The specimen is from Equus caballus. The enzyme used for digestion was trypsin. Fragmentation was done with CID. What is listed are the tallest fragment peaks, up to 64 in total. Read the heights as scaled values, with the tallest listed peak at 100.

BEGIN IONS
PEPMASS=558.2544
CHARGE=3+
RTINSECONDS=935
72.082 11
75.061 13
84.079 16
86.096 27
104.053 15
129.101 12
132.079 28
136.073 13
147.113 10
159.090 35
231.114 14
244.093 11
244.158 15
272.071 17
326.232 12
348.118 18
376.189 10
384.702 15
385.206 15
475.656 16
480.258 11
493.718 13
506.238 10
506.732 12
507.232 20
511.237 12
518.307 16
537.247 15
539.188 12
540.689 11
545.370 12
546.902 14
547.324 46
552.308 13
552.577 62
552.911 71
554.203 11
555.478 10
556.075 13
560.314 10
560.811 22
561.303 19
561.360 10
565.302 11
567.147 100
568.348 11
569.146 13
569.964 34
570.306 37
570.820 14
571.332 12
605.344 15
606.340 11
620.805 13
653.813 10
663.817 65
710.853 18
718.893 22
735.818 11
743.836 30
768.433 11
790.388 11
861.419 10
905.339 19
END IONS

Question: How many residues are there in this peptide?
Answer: A total of 13 residues.

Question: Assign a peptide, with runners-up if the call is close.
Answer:
- WC[+57.0215]SLNEDYSGKWK (confidence 98%)

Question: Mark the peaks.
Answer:
147.113	y1
518.307	y4
605.344	y5
384.702	y6²⁺
506.732	y8²⁺
663.817	y11²⁺
743.836	y12²⁺
905.339	b7
129.101	y1-H2O
376.189	y6-NH3²⁺
552.577	parent-NH3³⁺
84.079	immonium K-NH3
86.096	immonium L/I
136.073	immonium Y
159.090	immonium W
552.911	parent-NH3³⁺+i

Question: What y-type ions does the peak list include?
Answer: y1, y4, y5, y6, y8, y11 and y12.

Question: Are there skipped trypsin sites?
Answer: Count: 1. Location: after K11.

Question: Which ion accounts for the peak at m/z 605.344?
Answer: m/z 605.344: y5, the last 5 residues (SGKWK), charge 1+.